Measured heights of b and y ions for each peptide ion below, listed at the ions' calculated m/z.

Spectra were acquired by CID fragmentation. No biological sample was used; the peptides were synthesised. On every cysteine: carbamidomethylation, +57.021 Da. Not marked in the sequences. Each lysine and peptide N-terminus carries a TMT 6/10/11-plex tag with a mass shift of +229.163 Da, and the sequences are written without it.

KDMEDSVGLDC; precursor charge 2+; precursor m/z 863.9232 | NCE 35
• m/z:294.075, intensity:3, ann:y2
• m/z:464.181, intensity:2, ann:y4
• m/z:539.286, intensity:35, ann:b5++
• m/z:563.249, intensity:1, ann:y5
• m/z:582.802, intensity:13, ann:b6++
• m/z:587.428, intensity:2, ann:b1
• m/z:632.336, intensity:13, ann:b7++
• m/z:650.281, intensity:3, ann:y6
• m/z:660.847, intensity:28, ann:b8++
• m/z:702.455, intensity:11, ann:b2
• m/z:717.389, intensity:15, ann:b9++
• m/z:774.903, intensity:100, ann:b10++
• m/z:833.496, intensity:2, ann:b3
• m/z:962.538, intensity:3, ann:b4
• m/z:1025.391, intensity:2, ann:y9
• m/z:1077.565, intensity:16, ann:b5
• m/z:1164.597, intensity:4, ann:b6
• m/z:1263.666, intensity:5, ann:b7
• m/z:1320.687, intensity:3, ann:b8
• m/z:1433.771, intensity:2, ann:b9
• m/z:1548.798, intensity:1, ann:b10

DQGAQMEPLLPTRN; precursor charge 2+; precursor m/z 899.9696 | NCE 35
• m/z:345.197, intensity:24, ann:b1
• m/z:470.267, intensity:17, ann:y8++
• m/z:473.256, intensity:9, ann:b2
• m/z:487.262, intensity:22, ann:y4
• m/z:530.277, intensity:9, ann:b3
• m/z:600.346, intensity:7, ann:y5
• m/z:601.314, intensity:15, ann:b4
• m/z:713.430, intensity:2, ann:y6
• m/z:727.875, intensity:2, ann:y13++
• m/z:729.373, intensity:27, ann:b5
• m/z:810.483, intensity:63, ann:y7
• m/z:833.943, intensity:26, ann:b13++
• m/z:860.413, intensity:23, ann:b6
• m/z:939.526, intensity:7, ann:y8
• m/z:989.456, intensity:100, ann:b7
• m/z:1070.566, intensity:10, ann:y9
• m/z:1086.509, intensity:3, ann:b8
• m/z:1198.625, intensity:7, ann:y10
• m/z:1199.593, intensity:25, ann:b9
• m/z:1269.662, intensity:4, ann:y11
• m/z:1312.677, intensity:46, ann:b10
• m/z:1326.683, intensity:9, ann:y12
• m/z:1454.742, intensity:14, ann:y13
• m/z:1510.777, intensity:1, ann:b12

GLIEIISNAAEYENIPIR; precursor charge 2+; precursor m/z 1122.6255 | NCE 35
• m/z:385.256, intensity:20, ann:y3
• m/z:400.276, intensity:27, ann:b2
• m/z:498.340, intensity:7, ann:y4
• m/z:513.360, intensity:47, ann:b3
• m/z:612.383, intensity:9, ann:y5
• m/z:642.402, intensity:100, ann:b4
• m/z:645.328, intensity:31, ann:y11++
• m/z:741.425, intensity:20, ann:y6
• m/z:755.486, intensity:98, ann:b5
• m/z:801.928, intensity:2, ann:y14++
• m/z:866.449, intensity:4, ann:y15++
• m/z:868.570, intensity:60, ann:b6
• m/z:904.489, intensity:69, ann:y7
• m/z:955.603, intensity:24, ann:b7
• m/z:1033.531, intensity:56, ann:y8
• m/z:1069.646, intensity:36, ann:b8
• m/z:1104.568, intensity:93, ann:y9
• m/z:1140.683, intensity:24, ann:b9
• m/z:1175.605, intensity:22, ann:y10
• m/z:1211.720, intensity:11, ann:b10
• m/z:1289.648, intensity:29, ann:y11
• m/z:1340.762, intensity:33, ann:b11
• m/z:1376.680, intensity:100, ann:y12
• m/z:1489.765, intensity:62, ann:y13
• m/z:1503.826, intensity:11, ann:b12
• m/z:1602.849, intensity:29, ann:y14
• m/z:1632.868, intensity:27, ann:b13
• m/z:1731.891, intensity:29, ann:y15
• m/z:1746.911, intensity:4, ann:b14
• m/z:1844.975, intensity:18, ann:y16
• m/z:1859.995, intensity:24, ann:b15
• m/z:1957.048, intensity:2, ann:b16

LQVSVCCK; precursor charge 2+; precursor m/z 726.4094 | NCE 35
• m/z:343.254, intensity:45, ann:b1
• m/z:376.276, intensity:24, ann:y1
• m/z:398.206, intensity:1, ann:y4++
• m/z:441.722, intensity:3, ann:y5++
• m/z:471.313, intensity:78, ann:b2
• m/z:536.306, intensity:20, ann:y2
• m/z:555.286, intensity:5, ann:y7++
• m/z:570.381, intensity:42, ann:b3
• m/z:657.413, intensity:37, ann:b4
• m/z:696.337, intensity:75, ann:y3
• m/z:756.482, intensity:25, ann:b5
• m/z:795.405, intensity:28, ann:y4
• m/z:882.438, intensity:100, ann:y5
• m/z:916.512, intensity:20, ann:b6
• m/z:981.506, intensity:55, ann:y6
• m/z:1076.543, intensity:6, ann:b7
• m/z:1109.564, intensity:49, ann:y7

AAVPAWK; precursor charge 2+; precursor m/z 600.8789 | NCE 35
• m/z:301.207, intensity:9, ann:b1
• m/z:372.244, intensity:40, ann:b2
• m/z:376.276, intensity:10, ann:y1
• m/z:471.313, intensity:63, ann:b3
• m/z:562.355, intensity:8, ann:y2
• m/z:568.366, intensity:2, ann:b4
• m/z:633.392, intensity:3, ann:y3
• m/z:639.403, intensity:4, ann:b5
• m/z:730.445, intensity:100, ann:y4
• m/z:825.482, intensity:3, ann:b6
• m/z:829.513, intensity:10, ann:y5
• m/z:900.550, intensity:8, ann:y6

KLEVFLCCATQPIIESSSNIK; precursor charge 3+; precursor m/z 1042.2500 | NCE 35
• m/z:376.276, intensity:11, ann:y1
• m/z:415.281, intensity:2, ann:b3++
• m/z:464.815, intensity:2, ann:b4++
• m/z:489.360, intensity:5, ann:y2
• m/z:538.349, intensity:3, ann:b5++
• m/z:587.428, intensity:2, ann:b1
• m/z:594.891, intensity:5, ann:b6++
• m/z:603.403, intensity:7, ann:y3
• m/z:658.885, intensity:15, ann:y10++
• m/z:674.907, intensity:6, ann:b7++
• m/z:690.435, intensity:9, ann:y4
• m/z:700.512, intensity:1, ann:b2
• m/z:722.914, intensity:3, ann:y11++
• m/z:754.922, intensity:10, ann:b8++
• m/z:777.467, intensity:13, ann:y5
• m/z:790.441, intensity:25, ann:b9++
• m/z:808.956, intensity:1, ann:y13++
• m/z:829.555, intensity:3, ann:b3
• m/z:840.965, intensity:38, ann:b10++
• m/z:864.499, intensity:25, ann:y6
• m/z:904.994, intensity:92, ann:b11++
• m/z:928.623, intensity:5, ann:b4
• m/z:953.520, intensity:6, ann:b12++
• m/z:968.987, intensity:1, ann:y15++
• m/z:993.541, intensity:28, ann:y7
• m/z:1010.062, intensity:27, ann:b13++
• m/z:1025.529, intensity:2, ann:y16++
• m/z:1066.604, intensity:18, ann:b14++
• m/z:1075.692, intensity:4, ann:b5
• m/z:1106.625, intensity:17, ann:y8
• m/z:1131.125, intensity:21, ann:b15++
• m/z:1174.642, intensity:11, ann:b16++
• m/z:1188.776, intensity:5, ann:b6
• m/z:1218.158, intensity:8, ann:b17++
• m/z:1219.710, intensity:6, ann:y9
• m/z:1261.674, intensity:4, ann:b18++
• m/z:1269.661, intensity:1, ann:y20++
• m/z:1316.762, intensity:100, ann:y10
• m/z:1318.695, intensity:22, ann:b19++
• m/z:1348.806, intensity:5, ann:b7
• m/z:1375.237, intensity:23, ann:b20++
• m/z:1444.821, intensity:8, ann:y11
• m/z:1508.837, intensity:2, ann:b8
• m/z:1545.869, intensity:5, ann:y12
• m/z:1579.874, intensity:4, ann:b9
• m/z:1616.906, intensity:2, ann:y13
• m/z:1680.922, intensity:5, ann:b10
• m/z:1776.936, intensity:1, ann:y14
• m/z:1808.980, intensity:13, ann:b11

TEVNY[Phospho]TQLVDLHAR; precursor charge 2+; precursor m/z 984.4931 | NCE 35
• m/z:331.218, intensity:6, ann:b1
• m/z:383.215, intensity:5, ann:y3
• m/z:460.260, intensity:23, ann:b2
• m/z:496.299, intensity:100, ann:y4
• m/z:559.329, intensity:16, ann:b3
• m/z:611.326, intensity:41, ann:y5
• m/z:648.311, intensity:2, ann:y10++
• m/z:673.372, intensity:15, ann:b4
• m/z:705.332, intensity:15, ann:y11++
• m/z:710.394, intensity:20, ann:y6
• m/z:754.867, intensity:2, ann:y12++
• m/z:819.388, intensity:6, ann:y13++
• m/z:823.478, intensity:13, ann:y7
• m/z:861.919, intensity:8, ann:b12++
• m/z:897.437, intensity:14, ann:b13++
• m/z:916.401, intensity:20, ann:b5
• m/z:951.537, intensity:31, ann:y8
• m/z:1017.449, intensity:7, ann:b6
• m/z:1052.585, intensity:13, ann:y9
• m/z:1145.508, intensity:14, ann:b7
• m/z:1258.592, intensity:21, ann:b8
• m/z:1295.614, intensity:8, ann:y10
• m/z:1357.660, intensity:26, ann:b9
• m/z:1409.657, intensity:19, ann:y11
• m/z:1472.687, intensity:73, ann:b10
• m/z:1508.726, intensity:17, ann:y12
• m/z:1585.771, intensity:5, ann:b11
• m/z:1637.768, intensity:6, ann:y13
• m/z:1722.830, intensity:3, ann:b12
• m/z:1793.867, intensity:8, ann:b13

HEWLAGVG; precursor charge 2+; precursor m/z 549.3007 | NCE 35
• m/z:232.129, intensity:1, ann:y3
• m/z:303.166, intensity:2, ann:y4
• m/z:398.221, intensity:7, ann:b4++
• m/z:416.250, intensity:1, ann:y5
• m/z:433.740, intensity:13, ann:b5++
• m/z:462.250, intensity:100, ann:b6++
• m/z:496.272, intensity:2, ann:b2
• m/z:511.785, intensity:47, ann:b7++
• m/z:682.351, intensity:3, ann:b3
• m/z:795.435, intensity:7, ann:b4
• m/z:866.472, intensity:7, ann:b5
• m/z:923.494, intensity:7, ann:b6

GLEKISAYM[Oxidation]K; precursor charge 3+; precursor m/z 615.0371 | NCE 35
• m/z:500.334, intensity:33, ann:b5++
• m/z:543.850, intensity:33, ann:b6++
• m/z:579.368, intensity:33, ann:b7++
• m/z:660.900, intensity:33, ann:b8++
• m/z:844.444, intensity:100, ann:y5

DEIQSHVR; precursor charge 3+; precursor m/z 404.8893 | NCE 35
• m/z:175.119, intensity:11, ann:y1
• m/z:206.127, intensity:8, ann:y3++
• m/z:249.643, intensity:13, ann:y4++
• m/z:274.187, intensity:18, ann:y2
• m/z:313.672, intensity:7, ann:y5++
• m/z:345.197, intensity:21, ann:b1
• m/z:370.214, intensity:13, ann:y6++
• m/z:411.246, intensity:22, ann:y3
• m/z:434.735, intensity:4, ann:y7++
• m/z:470.240, intensity:6, ann:b6++
• m/z:474.240, intensity:100, ann:b2
• m/z:498.278, intensity:95, ann:y4
• m/z:519.775, intensity:6, ann:b7++
• m/z:587.324, intensity:58, ann:b3
• m/z:626.337, intensity:24, ann:y5
• m/z:715.382, intensity:10, ann:b4
• m/z:802.414, intensity:4, ann:b5

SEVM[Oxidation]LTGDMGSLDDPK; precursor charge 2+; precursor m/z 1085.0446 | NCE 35
• m/z:376.276, intensity:4, ann:y1
• m/z:446.245, intensity:5, ann:b2
• m/z:473.328, intensity:100, ann:y2
• m/z:545.313, intensity:5, ann:b3
• m/z:588.355, intensity:10, ann:y3
• m/z:692.349, intensity:3, ann:b4
• m/z:703.382, intensity:2, ann:y4
• m/z:805.433, intensity:4, ann:b5
• m/z:816.466, intensity:2, ann:y5
• m/z:903.498, intensity:2, ann:y6
• m/z:906.480, intensity:4, ann:b6
• m/z:960.520, intensity:4, ann:y7
• m/z:963.502, intensity:1, ann:b7
• m/z:1091.560, intensity:6, ann:y8
• m/z:1206.587, intensity:1, ann:y9
• m/z:1209.569, intensity:3, ann:b9
• m/z:1263.609, intensity:5, ann:y10
• m/z:1266.591, intensity:1, ann:b10
• m/z:1353.623, intensity:1, ann:b11
• m/z:1364.656, intensity:4, ann:y11
• m/z:1466.707, intensity:2, ann:b12
• m/z:1477.741, intensity:2, ann:y12
• m/z:1581.734, intensity:12, ann:b13
• m/z:1624.776, intensity:1, ann:y13
• m/z:1696.761, intensity:50, ann:b14

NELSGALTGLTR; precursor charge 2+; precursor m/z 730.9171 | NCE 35
• m/z:276.167, intensity:3, ann:y2
• m/z:344.213, intensity:35, ann:b1
• m/z:389.251, intensity:2, ann:y3
• m/z:446.272, intensity:14, ann:y4
• m/z:473.256, intensity:100, ann:b2
• m/z:547.320, intensity:15, ann:y5
• m/z:559.314, intensity:2, ann:y11++
• m/z:586.340, intensity:51, ann:b3
• m/z:660.404, intensity:14, ann:y6
• m/z:673.372, intensity:35, ann:b4
• m/z:788.462, intensity:40, ann:y8
• m/z:801.430, intensity:53, ann:b6
• m/z:875.495, intensity:80, ann:y9
• m/z:914.514, intensity:45, ann:b7
• m/z:988.579, intensity:94, ann:y10
• m/z:1015.562, intensity:24, ann:b8
• m/z:1072.584, intensity:21, ann:b9
• m/z:1117.621, intensity:34, ann:y11
• m/z:1185.668, intensity:24, ann:b10
• m/z:1286.715, intensity:24, ann:b11

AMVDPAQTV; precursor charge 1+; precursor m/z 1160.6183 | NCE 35
• m/z:432.248, intensity:9, ann:b2
• m/z:515.282, intensity:2, ann:y5
• m/z:531.316, intensity:10, ann:b3
• m/z:646.343, intensity:100, ann:b4
• m/z:743.396, intensity:2, ann:b5
• m/z:814.433, intensity:8, ann:b6
• m/z:942.492, intensity:19, ann:b7
• m/z:1043.539, intensity:14, ann:b8

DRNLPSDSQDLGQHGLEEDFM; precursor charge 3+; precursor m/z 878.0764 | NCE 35
• m/z:345.197, intensity:3, ann:b1
• m/z:364.716, intensity:2, ann:b4++
• m/z:456.759, intensity:3, ann:b6++
• m/z:514.272, intensity:40, ann:b7++
• m/z:615.341, intensity:2, ann:b3
• m/z:621.817, intensity:6, ann:b9++
• m/z:670.239, intensity:6, ann:y5
• m/z:679.331, intensity:55, ann:b10++
• m/z:728.425, intensity:6, ann:b4
• m/z:735.873, intensity:22, ann:b11++
• m/z:764.384, intensity:14, ann:b12++
• m/z:803.346, intensity:2, ann:y14++
• m/z:828.413, intensity:100, ann:b13++
• m/z:840.344, intensity:3, ann:y7
• m/z:896.942, intensity:20, ann:b14++
• m/z:925.453, intensity:9, ann:b15++
• m/z:977.403, intensity:12, ann:y8
• m/z:981.995, intensity:8, ann:b16++
• m/z:1027.537, intensity:8, ann:b7
• m/z:1046.516, intensity:11, ann:b17++
• m/z:1066.465, intensity:8, ann:y19++
• m/z:1111.038, intensity:3, ann:b18++
• m/z:1144.516, intensity:3, ann:y20++
• m/z:1162.483, intensity:6, ann:y10
• m/z:1168.551, intensity:17, ann:b19++
• m/z:1242.085, intensity:3, ann:b20++
• m/z:1242.628, intensity:5, ann:b9
• m/z:1275.567, intensity:11, ann:y11
• m/z:1357.655, intensity:2, ann:b10
• m/z:1605.685, intensity:6, ann:y14